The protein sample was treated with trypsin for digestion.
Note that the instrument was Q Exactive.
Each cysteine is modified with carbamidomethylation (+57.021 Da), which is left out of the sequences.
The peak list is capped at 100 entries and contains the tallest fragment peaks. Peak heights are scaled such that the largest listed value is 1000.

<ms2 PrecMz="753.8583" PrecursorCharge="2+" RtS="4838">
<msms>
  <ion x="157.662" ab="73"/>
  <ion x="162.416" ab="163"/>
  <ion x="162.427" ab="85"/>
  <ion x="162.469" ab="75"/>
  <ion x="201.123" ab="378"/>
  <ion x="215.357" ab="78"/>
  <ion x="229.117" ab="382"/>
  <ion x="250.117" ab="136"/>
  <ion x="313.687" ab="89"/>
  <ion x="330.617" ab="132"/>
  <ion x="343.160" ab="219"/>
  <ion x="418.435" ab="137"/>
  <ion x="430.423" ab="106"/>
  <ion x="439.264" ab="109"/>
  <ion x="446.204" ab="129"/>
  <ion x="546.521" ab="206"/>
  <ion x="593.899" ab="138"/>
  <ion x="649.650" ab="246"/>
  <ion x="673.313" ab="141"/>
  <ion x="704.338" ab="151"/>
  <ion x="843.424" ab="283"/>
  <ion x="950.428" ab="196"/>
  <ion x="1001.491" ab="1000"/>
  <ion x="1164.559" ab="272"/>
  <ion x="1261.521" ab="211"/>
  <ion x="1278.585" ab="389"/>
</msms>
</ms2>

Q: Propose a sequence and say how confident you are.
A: VENYSAAVEFYSK
Assignment confidence: firm

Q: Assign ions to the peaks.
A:
201.123 → a2
229.117 → b2
343.160 → b3
673.313 → y5
704.338 → y12++
843.424 → y7
1001.491 → y9
1164.559 → y10
1278.585 → y11

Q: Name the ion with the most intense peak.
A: The peak at m/z 1001.491 is assigned to y9, which represents the last 9 residues (SAAVEFYSK), charge 1+.